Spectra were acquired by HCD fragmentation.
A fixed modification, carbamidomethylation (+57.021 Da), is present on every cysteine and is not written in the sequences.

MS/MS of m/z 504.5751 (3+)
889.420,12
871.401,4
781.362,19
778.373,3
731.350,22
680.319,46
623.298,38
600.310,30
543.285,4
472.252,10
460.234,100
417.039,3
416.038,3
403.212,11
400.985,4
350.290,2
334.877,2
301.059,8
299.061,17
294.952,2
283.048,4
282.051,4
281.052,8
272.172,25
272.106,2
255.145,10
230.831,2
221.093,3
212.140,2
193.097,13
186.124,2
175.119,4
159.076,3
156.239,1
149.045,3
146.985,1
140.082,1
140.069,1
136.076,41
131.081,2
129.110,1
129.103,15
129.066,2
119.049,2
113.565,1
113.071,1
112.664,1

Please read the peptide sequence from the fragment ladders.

The precursor has m/z 504.5751 and charge 3+, which gives a neutral mass of 1510.703 Da.

y ions in order from the C-terminus, measured from water plus a proton (19.018):
y1 175.119: +156.101 = R
y2 272.172: +97.053 = P
y3 403.212: +131.040 = M
y4 460.234: +57.022 = G
y5 623.298: +163.064 = Y
y6 680.319: +57.021 = G
y7 781.362: +101.043 = T
From the last y ion to the intact peptide (MH+): 730.35 = unidentified residues

In the b series, reading runs from the N-terminus and begins at a proton (1.007):
b2 186.124: +185.117 = a mass that would fit G + K
b? 472.252: +286.128 = unidentified residues
b? 543.285: +71.033 = A
b? 600.310: +57.025 = G
b? 731.350: +131.040 = M
b? 889.420: +158.070 = a mass that would fit A + S, or G + T

So far the sequence reads <185.117><286.128>AGMTGYGMPR, with masses in place of the unread parts.

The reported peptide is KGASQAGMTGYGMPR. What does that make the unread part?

KG accounts for the 185.117 gap (calc. 185.116).
ASQ accounts for the 286.128 gap (calc. 286.128).
Calculated mass 1510.702 Da; observed 1510.703 Da.

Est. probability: 0.99
Peaks accounted for: int GA (129.066), int AS-28 (131.081), imm(Y) (136.076), int AS (159.076), y1 (175.119), b2 (186.124), int GY-28 (193.097), int GY (221.093), y2-17 (255.145), y2 (272.172), y3 (403.212), y4 (460.234), b5 (472.252), b6 (543.285), b7 (600.310), y5 (623.298), y6 (680.319), b8 (731.350), y7 (781.362), b10 (889.420)